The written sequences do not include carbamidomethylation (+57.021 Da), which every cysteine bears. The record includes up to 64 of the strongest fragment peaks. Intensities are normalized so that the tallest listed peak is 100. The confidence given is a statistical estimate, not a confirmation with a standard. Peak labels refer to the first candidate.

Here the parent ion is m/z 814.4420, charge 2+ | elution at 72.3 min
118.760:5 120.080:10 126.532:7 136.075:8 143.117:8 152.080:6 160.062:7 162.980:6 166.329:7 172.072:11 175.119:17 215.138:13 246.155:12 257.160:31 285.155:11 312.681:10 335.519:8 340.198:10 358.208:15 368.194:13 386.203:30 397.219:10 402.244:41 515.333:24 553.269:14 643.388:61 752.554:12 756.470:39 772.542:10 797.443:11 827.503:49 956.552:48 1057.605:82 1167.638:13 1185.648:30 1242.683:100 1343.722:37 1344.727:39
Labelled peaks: no assignments
Putative peptide: none found
Observed mass: 1626.869 Da

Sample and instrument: The sample: organism: bacterioplankton community (unclassified bacteria); material: seawater, 0.2-3 µm filter fraction (free-living bacteria); setting: coastal North Sea, 1 m depth, spring phytoplankton bloom; time: sampling day 7; time of day: 9 pm (late); fraction: gel slice 20. Digestion: trypsin. Spectra were acquired by HCD fragmentation; the instrument was Q Exactive.